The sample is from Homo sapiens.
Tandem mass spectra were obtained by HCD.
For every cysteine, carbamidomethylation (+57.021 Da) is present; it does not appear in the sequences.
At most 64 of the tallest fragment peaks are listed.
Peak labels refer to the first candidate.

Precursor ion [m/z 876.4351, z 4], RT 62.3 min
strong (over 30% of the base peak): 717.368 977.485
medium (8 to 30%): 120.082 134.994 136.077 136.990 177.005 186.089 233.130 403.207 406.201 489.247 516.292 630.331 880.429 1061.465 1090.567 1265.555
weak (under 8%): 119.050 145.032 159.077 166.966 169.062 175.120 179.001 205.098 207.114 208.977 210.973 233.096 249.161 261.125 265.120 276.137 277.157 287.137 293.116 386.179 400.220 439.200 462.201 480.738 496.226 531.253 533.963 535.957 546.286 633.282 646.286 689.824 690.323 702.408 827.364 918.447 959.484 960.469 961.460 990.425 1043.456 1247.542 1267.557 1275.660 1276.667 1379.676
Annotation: immonium F 120.082, immonium Y 136.077, TG internal 159.077, y1 175.120, GQ internal 186.089, FG internal 205.098, b2-H2O 233.096, PY-CO internal 233.130, LY-CO internal 249.161, PY internal 261.125, YE-CO internal 265.120, FQ internal 276.137, LY internal 277.157, TGQ internal 287.137, YE internal 293.116, y3-NH3 386.179, TGQL internal 400.220, y3 403.207, LYE internal 406.201, YAFG internal 439.200, PYSN internal 462.201, y8++ 489.247, y4 516.292, y5 630.331, y6 717.368, b7 827.364, y7 880.429, y8 977.485, b8 990.425, b9-H2O 1043.456, b9 1061.465, y9 1090.567, b11-H2O 1247.542, b11 1265.555, y11 1275.660, y11 M+1 1276.667
Hits:
  YSFQSDVYAFGIVLYELMTGQLPYSNINNR, 0.90
Mods: none
Elemental formula: C161H236N38O48S
Monoisotopic mass: 3501.6915 Da
Matched intensity: 76%
Protein match: Serine/threonine-protein kinase B-raf (BRAF, P15056)
Species: Homo sapiens
Measured neutral mass: 3501.711 Da
Order not fixed by the main ion series: Y1-V7, F10-G11, I12-T19, G20-Q21